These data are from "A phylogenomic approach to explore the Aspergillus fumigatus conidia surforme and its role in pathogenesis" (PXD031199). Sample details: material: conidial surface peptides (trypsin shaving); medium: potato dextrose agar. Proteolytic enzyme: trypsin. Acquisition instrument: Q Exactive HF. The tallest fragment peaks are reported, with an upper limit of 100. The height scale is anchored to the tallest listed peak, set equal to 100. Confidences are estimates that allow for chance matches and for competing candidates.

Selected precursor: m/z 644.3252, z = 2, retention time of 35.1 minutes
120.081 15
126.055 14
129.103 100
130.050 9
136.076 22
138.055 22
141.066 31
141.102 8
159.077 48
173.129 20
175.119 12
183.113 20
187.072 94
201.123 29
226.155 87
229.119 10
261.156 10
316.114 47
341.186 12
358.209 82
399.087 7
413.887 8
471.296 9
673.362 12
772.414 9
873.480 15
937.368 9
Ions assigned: 261.156 (y(2) +KN), 358.209 (y(3) +P), 471.296 (y(4) +L), 673.362 (y(6) +SD), 772.414 (y(7) +V), 873.480 (y(8) +T), 187.072 (b(2) +GE), 316.114 (b(3) +E), 341.186 (y(3)-NH3), 159.077 (a(2)), 173.129 (internal-VT-CO), 183.113 (internal-VT-H2O), 201.123 (internal-VT), 226.155 (internal-PK), 229.119 (internal-EV)
Likeliest peptide: GEEVTVSDLPKN (confident)
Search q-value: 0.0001
Measured neutral mass: 1286.636 Da
Specificity: one end was not made by the enzyme